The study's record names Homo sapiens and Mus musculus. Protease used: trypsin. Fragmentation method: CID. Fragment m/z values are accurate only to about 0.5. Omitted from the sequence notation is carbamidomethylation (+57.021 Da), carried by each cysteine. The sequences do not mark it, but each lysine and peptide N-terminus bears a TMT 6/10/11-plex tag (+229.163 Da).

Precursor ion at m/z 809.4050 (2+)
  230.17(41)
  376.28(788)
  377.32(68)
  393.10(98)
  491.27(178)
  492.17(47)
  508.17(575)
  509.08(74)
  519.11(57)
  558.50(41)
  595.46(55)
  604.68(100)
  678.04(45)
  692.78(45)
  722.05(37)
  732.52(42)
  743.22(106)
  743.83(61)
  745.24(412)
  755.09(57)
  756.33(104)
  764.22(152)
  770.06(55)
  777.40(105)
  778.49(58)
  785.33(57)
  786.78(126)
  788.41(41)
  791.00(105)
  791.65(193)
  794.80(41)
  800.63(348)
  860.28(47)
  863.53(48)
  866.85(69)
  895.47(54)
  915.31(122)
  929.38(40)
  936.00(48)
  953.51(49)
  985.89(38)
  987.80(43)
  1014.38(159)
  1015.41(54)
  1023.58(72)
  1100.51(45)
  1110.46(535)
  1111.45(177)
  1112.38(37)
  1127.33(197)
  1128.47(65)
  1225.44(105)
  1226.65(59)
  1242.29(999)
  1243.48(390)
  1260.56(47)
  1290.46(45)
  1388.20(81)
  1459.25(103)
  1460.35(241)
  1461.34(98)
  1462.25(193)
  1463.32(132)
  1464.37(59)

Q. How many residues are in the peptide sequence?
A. 9 residues in total.

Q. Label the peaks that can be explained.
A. 376.28 = y1, 491.27 = y2, 863.53 = y5, 1023.58 = y6, 1110.46 = y7, 1225.44 = y8, 393.10 = b1, 508.17 = b2, 915.31 = b5, 1014.38 = b6, 1127.33 = b7, 1242.29 = b8, 800.63 = p-H2O^2+, 377.32 = y1 isotope, 492.17 = y2 isotope, 509.08 = b2 isotope, 1015.41 = b6 isotope, 1111.45 = y7 isotope, 1128.47 = b7 isotope, 1243.48 = b8 isotope

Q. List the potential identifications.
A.
1) YDSCCVIDK - firm, 99%

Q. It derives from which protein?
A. Thyroid hormone receptor alpha (THRA, P10827, Homo sapiens), residues 93 to 101; number of other genes with the same peptide: 1.

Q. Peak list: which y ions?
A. y1, y2, y5, y6, y7 and y8.

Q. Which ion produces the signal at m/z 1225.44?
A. The ion observed at m/z 1225.44 is y8. It represents the last 8 residues (DSCCVIDK), charge 1+.

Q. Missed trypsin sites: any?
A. None.